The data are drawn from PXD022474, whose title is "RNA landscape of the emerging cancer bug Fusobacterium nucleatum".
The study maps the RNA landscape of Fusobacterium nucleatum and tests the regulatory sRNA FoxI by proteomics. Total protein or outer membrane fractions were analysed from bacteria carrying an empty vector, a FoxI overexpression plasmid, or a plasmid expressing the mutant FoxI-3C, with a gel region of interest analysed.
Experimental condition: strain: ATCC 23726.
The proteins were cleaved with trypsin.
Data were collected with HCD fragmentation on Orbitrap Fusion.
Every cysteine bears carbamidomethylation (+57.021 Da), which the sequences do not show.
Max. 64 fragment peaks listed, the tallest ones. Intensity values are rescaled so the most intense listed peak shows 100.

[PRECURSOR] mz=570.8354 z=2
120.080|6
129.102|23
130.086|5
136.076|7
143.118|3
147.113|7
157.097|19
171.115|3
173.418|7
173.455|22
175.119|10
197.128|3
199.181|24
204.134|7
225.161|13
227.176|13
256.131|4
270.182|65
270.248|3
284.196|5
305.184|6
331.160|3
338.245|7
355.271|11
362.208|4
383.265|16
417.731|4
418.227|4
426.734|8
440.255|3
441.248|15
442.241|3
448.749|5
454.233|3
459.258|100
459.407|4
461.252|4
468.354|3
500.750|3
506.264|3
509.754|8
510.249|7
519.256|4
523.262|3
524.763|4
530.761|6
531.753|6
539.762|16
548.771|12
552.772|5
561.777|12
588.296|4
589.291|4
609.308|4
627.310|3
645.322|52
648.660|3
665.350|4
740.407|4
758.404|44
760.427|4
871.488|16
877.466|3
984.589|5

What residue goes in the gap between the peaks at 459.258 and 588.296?
The interval measures 129.038 and matches glutamate (E), residue mass 129.043.

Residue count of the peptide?
12 residues in total.

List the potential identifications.
GVLLLGEPGTGK
Probability correct: 99%

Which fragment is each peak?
{"y5+": 459.258, "b3+": 270.182, "y7+": 645.322, "y8+": 758.404, "int LL-CO": 199.181, "a2+": 129.102, "b2+": 157.097, "b4+": 383.265, "y9+": 871.488, "y5-H2O+": 441.248, "int LL": 227.176, "a4+": 355.271, "y2+": 204.134, "y1+": 147.113, "y3+": 305.184, "int LLG": 284.196, "y1-NH3+": 130.086, "y6+": 588.296, "int PGT": 256.131, "y4+": 362.208, "y7-H2O+": 627.310, "int LG": 171.115, "int LG-CO": 143.118}

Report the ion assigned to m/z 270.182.
Ion: b3+. m/z: 270.182. Corresponds to the first 3 residues (GVL), charge 1+.

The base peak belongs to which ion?
m/z 459.258 is y5+: the last 5 residues (PGTGK), charge 1+.

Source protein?
ATP-dependent zinc metalloprotease FtsH (hflB, D5RDE4), residues 307 to 318.